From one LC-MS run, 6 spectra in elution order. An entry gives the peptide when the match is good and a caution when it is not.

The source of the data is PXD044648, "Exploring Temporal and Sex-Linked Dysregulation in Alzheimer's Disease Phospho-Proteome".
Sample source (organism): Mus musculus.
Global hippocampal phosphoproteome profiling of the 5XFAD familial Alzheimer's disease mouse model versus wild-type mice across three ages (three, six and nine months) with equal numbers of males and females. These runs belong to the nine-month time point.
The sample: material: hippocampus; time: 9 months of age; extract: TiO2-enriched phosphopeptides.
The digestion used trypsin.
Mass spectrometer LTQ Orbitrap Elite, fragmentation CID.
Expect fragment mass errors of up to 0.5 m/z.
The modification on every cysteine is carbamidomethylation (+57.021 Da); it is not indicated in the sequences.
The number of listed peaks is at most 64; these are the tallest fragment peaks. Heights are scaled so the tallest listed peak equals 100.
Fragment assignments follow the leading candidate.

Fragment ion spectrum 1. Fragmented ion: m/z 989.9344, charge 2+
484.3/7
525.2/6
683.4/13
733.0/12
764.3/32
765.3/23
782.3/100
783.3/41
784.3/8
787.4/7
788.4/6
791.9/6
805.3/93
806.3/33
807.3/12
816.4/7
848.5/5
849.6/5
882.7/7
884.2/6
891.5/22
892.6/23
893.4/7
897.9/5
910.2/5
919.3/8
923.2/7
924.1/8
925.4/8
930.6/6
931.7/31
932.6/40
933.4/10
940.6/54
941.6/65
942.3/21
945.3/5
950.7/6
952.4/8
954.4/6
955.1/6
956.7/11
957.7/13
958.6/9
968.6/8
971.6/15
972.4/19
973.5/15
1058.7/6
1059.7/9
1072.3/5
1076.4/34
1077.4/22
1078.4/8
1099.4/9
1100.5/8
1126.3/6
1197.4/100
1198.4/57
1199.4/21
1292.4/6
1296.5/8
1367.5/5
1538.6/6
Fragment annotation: 805.3 y7; 1197.4 y10 +PNT[Phospho]; 1296.5 y11 +V; 1367.5 y12 +A; 791.9 y14^2 +QS; 525.2 b5; 683.4 b7 +SA; 782.3 b8 +V; 787.4 y7-H2O; 1099.4 y10-H3PO4; 764.3 b8-H2O; 1076.4 b11-H3PO4; 1538.6 b15-H3PO4; 940.6 precursor-H3PO4^2; 783.3 b8+i; 806.3 y7+i; 1077.4 b11-H3PO4+i; 1198.4 y10+i
Peptide: SPPDQSAVPNT[Phospho]PPST[Phospho]PVK
Conf.: fair, 65%
Runners-up: SPPDQSAVPNT[Phospho]PPS[Phospho]TPVK [speculative, 30%]

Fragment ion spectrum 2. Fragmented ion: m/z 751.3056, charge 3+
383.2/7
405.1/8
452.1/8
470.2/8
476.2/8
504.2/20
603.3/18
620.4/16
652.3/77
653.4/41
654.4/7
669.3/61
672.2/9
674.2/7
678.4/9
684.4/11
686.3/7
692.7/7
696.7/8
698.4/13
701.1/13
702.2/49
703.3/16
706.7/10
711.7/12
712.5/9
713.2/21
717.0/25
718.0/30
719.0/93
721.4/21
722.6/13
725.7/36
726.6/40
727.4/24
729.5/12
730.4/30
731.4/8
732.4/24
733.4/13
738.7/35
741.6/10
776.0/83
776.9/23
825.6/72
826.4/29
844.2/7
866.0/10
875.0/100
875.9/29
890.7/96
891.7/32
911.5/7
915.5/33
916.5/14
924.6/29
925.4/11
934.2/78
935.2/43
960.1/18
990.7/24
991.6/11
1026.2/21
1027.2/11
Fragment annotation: 470.2 y3 +QS[Phospho]R; 672.2 y5 +SD; 844.2 y7 +GD; 669.3 y12^2; 776.0 y14^2 +GR; 825.6 y15^2 +V; 875.0 y16^2 +V; 924.6 y17^2 +V; 960.1 y18^2 +A; 405.1 b4; 504.2 b5 +V; 603.3 b6 +V; 702.2 b7 +V; 915.5 b9 +GR; 452.1 y3-H2O; 698.4 y13-H3PO4^2; 990.7 b20-H3PO4^2; 476.2 a5; 620.4 y12-H3PO4^2 or y11^2; 684.4 b15-H3PO4^2 or b7-H2O; 719.0 precursor-H3PO4^3; 703.3 b7+i; 916.5 b9+i
Peptide: FGEAVVVGRPGS[Phospho]GDGDSDQS[Phospho]R
Conf.: fair, 75%
Runners-up: FGEAVVVGRPGS[Phospho]GDGDS[Phospho]DQSR [speculative, 15%]; FGEAVVVGRPGSGDGDS[Phospho]DQS[Phospho]R [speculative, 5%]

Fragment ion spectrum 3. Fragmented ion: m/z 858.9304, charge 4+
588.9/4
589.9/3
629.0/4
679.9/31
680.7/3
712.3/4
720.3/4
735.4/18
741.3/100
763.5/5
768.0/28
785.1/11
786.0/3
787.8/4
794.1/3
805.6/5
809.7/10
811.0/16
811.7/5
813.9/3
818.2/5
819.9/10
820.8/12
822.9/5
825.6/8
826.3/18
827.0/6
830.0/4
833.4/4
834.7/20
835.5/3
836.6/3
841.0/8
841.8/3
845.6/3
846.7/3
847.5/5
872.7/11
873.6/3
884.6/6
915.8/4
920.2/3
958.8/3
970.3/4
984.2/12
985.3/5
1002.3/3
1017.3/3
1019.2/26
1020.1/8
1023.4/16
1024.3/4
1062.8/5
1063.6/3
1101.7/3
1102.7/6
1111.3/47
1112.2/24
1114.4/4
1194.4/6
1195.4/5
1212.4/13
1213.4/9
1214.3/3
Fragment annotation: 841.0 y16^2; 884.6 y17^2 +S; 1019.2 y20^2 +PTA; 679.9 y20^3; 1111.3 y22^2 +PS; 741.3 y22^3; 872.7 y26^3; 1023.4 y30^3; 818.2 b7; 1212.4 b11; 720.3 b7-H3PO4; 834.7 precursor-H3PO4^4; 1213.4 b11+i
Peptide: TPS[Phospho]PPEEPSPLPSPTASPNHTLAPASPAPVRPR
Conf.: tentative, 60%
Runners-up: T[Phospho]PSPPEEPSPLPSPTASPNHTLAPASPAPVRPR [speculative, 20%]; TPSPPEEPS[Phospho]PLPSPTASPNHTLAPASPAPVRPR [speculative, 10%]

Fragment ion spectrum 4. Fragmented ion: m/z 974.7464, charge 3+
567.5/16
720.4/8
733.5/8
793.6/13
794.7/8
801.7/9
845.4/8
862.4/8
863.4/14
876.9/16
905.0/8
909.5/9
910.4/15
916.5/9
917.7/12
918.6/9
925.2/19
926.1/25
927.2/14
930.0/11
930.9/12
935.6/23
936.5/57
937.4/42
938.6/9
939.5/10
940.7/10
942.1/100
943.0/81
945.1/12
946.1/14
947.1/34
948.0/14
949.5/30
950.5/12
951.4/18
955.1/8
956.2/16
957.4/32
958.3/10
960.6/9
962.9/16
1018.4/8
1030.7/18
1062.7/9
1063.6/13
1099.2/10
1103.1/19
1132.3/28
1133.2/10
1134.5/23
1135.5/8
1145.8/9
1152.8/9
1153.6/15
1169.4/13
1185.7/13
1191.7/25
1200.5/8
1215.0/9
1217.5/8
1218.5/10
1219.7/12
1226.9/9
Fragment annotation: 733.5 y7; 949.5 y9 +ES; 793.6 y15^2; 947.1 y18^2 +PPL; 1030.7 y19^2 +S[Phospho]; 1226.9 y23^2; 863.4 b8; 1018.4 y10-H2O; 942.1 precursor-H3PO4^3; 950.5 y9+i
Peptide: GYSYFTGSS[Phospho]PPLS[Phospho]PSTPSESPTFSPGK
Conf.: speculative, 35%
Runners-up: GYSYFTGSSPPLS[Phospho]PST[Phospho]PSESPTFSPGK [speculative, 10%]; GYSYFTGSS[Phospho]PPLSPST[Phospho]PSESPTFSPGK [speculative, 5%]; GYSYFTGSSPPLS[Phospho]PS[Phospho]TPSESPTFSPGK [speculative, 5%]; anything else [tentative, 45%]

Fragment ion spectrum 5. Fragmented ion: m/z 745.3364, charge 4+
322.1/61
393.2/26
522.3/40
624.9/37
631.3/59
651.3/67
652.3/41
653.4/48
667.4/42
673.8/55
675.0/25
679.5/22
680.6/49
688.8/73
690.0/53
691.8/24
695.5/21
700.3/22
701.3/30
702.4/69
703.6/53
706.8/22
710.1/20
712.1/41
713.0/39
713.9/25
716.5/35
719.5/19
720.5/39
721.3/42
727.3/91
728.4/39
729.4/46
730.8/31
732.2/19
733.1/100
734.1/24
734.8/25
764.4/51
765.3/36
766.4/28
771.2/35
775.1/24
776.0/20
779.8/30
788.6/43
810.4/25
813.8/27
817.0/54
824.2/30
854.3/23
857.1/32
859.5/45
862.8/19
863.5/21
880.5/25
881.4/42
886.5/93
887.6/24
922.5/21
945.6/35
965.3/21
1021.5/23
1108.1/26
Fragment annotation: 322.1 y2 +FR; 393.2 y3 +A; 522.3 y4 +E; 651.3 y5 +E; 764.4 y6 +L; 922.5 y8 +SA; 817.0 y16^2; 881.4 y17^2 +E; 679.5 b5; 673.8 b11^2; 824.2 b15^2; 859.5 b16^2 +A; 1108.1 b21^2; 624.9 b11-H3PO4^2; 653.4 b12-H3PO4^2; 688.8 b13-H3PO4^2; 775.1 b15-H3PO4^2; 810.4 b16-H3PO4^2; 702.4 y13^2 or b12^2; 788.6 y15^2 or b14^2; 721.3 precursor-H3PO4^4
Peptide: RLS[Phospho]LES[Phospho]EGANEGATAAPELSALEEAFR
Conf.: good, 90%
Modified residues: phosphorylation on S3 and phosphorylation on S6
Molecular formula: C119H194N34O51P2
Calculated mass: 2977.3107 Da
Backbone bonds with an ion: 11 of 26

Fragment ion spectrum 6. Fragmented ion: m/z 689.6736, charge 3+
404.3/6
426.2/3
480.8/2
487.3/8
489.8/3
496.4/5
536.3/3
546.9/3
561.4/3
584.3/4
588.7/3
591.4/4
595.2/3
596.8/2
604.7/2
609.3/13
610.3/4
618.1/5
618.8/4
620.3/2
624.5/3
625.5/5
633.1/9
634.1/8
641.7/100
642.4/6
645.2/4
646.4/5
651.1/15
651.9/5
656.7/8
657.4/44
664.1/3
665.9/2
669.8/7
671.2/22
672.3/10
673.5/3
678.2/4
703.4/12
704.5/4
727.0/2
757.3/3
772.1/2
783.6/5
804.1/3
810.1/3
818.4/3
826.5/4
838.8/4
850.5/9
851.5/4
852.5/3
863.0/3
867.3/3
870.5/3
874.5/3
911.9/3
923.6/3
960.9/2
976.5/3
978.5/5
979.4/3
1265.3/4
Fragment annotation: 404.3 y4; 646.4 y6 +EL; 703.4 y7 +G; 850.5 y8 +F; 489.8 y9^2 +Q; 625.5 y12^2 +GTL; 818.4 b7; 976.5 b9 +GT; 609.3 b11^2 +LQ; 496.4 b10-H3PO4^2; 727.0 b14-H3PO4^2; 657.4 precursor-H3PO4^3; 704.5 y7+i; 851.5 y8+i
Peptide: [Gln->pyro-Glu]-QLS[Phospho]PESLGTLQFGELSLGK
Conf.: good, 85%
Runners-up: [Gln->pyro-Glu]-QLSPES[Phospho]LGTLQFGELSLGK [speculative, 5%]
Modified residues: cyclisation to pyroglutamate on the N-terminus and phosphorylation on S3
Molecular formula: C89H144N21O33P
Calculated mass: 2065.9973 Da
Backbone bonds with an ion: 7 of 18